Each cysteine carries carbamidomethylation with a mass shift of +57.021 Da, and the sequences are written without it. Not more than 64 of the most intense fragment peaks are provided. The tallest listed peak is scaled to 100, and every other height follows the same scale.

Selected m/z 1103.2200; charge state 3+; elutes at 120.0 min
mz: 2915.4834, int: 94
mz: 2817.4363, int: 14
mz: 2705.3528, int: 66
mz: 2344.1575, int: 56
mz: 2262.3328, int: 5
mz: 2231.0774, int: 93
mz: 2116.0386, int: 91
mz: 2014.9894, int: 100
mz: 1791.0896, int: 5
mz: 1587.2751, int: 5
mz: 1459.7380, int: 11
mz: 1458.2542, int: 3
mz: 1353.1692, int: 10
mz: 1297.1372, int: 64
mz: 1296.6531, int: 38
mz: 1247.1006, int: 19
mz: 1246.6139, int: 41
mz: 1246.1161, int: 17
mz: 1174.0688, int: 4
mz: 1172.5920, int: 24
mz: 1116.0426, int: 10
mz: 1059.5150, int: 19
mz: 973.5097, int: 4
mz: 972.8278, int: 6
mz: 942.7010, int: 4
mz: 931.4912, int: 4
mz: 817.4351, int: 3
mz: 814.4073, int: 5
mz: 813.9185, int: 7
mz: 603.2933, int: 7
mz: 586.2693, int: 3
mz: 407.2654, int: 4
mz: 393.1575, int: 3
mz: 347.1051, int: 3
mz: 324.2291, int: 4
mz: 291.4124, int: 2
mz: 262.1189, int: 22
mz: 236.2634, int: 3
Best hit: FNMPIITFIDTPGAYPGVGAEERGQSEAIAR
Assignment confidence: highly likely
Close rivals: none
PTMs: none
Formula: C147H227N39O46S
Monoisotopic mass: 3306.6343 Da
Intensity explained: 80%
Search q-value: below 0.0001
Precursor neutral mass: 3306.638 Da
Residues the ladder does not order: F1-N2, P4-I5, P12-Y15, P16-R31
Marked peaks: 262.1189 b2 | 324.2291 int. PII | 393.1575 b3 | 586.2693 b5-NH3 | 603.2933 b5 | 813.9185 y16 2+ | 814.4073 y8-NH3 | 817.4351 b7 | 1116.0426 y22 2+ | 1172.5920 y23 2+ | 1246.1161 y24 2+ | 1246.6139 y24 2+ M+1 | 1296.6531 y25 2+ | 1353.1692 y26 2+ | 1458.2542 y28 2+ | 2014.9894 y20 | 2116.0386 y21 | 2231.0774 y22 | 2344.1575 y23 | 2705.3528 y26 | 2915.4834 y28

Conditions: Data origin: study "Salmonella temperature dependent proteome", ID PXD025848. The sample was prepared from Salmonella enterica subsp. enterica serovar Typhimurium str. 14028S. Conditions of this sample: strain: 14028s (NCTC 12023); genotype: wild type; material: whole cell lysate; treatment: growth temperature 20 °C; medium: LB medium. The protease used was trypsin. Measurements were performed with Q Exactive as the instrument.